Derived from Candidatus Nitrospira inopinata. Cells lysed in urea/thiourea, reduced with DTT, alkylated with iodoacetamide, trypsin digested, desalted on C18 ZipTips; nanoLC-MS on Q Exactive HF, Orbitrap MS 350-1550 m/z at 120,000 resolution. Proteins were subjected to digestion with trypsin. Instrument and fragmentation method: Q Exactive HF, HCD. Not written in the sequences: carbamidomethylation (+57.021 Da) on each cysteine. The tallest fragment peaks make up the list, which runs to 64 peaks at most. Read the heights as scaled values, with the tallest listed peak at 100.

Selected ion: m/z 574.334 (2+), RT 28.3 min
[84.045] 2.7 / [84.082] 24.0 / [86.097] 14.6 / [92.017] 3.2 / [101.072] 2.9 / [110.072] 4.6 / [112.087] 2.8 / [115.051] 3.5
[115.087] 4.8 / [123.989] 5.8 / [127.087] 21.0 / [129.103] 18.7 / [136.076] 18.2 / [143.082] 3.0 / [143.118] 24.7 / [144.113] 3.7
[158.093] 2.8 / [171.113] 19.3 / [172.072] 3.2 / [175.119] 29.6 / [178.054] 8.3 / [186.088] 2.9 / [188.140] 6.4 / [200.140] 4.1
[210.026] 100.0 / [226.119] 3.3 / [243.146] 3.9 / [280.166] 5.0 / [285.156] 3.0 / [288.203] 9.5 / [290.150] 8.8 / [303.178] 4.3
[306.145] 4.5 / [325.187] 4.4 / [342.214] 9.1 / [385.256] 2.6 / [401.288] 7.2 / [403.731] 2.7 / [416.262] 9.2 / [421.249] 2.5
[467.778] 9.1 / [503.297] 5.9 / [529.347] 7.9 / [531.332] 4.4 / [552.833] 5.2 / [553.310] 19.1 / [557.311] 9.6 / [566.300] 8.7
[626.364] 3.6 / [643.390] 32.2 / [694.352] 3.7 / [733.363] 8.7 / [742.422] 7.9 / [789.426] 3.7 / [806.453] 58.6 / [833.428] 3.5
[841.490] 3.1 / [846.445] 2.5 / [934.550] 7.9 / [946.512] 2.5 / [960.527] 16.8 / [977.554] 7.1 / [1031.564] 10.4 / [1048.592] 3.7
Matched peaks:
* 175.119 = y1+ +R
* 288.203 = y2+ +L
* 401.288 = y3+ +L
* 529.347 = y4+ +Q
* 643.390 = y5+ +N
* 806.453 = y6+ +Y
* 403.731 = y6++
* 977.554 = y7+ +K(+43.01)
* 1048.592 = y8+ +A
* 171.113 = b2+ +VA
* 342.214 = b3+ +K(+43.01)
* 158.093 = y1-NH3+
* 626.364 = y5-NH3+
* 789.426 = y6-NH3+
* 960.527 = y7-NH3+
* 1031.564 = y8-NH3+
* 325.187 = b3-NH3+
* 143.118 = a2+
* 243.146 = AK(+43.01) internal
* 84.045 = Q-NH3 immonium
* 86.097 = L/I immonium
* 101.072 = Q immonium
* 112.087 = R-NH3 immonium
* 136.076 = Y immonium
Call: VAK(+43.01)YNQLLR, 0.85
PTMs: carbamylation on K3 | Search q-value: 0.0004 | Observed mass: 1146.653 Da | Residues the ladder does not order: none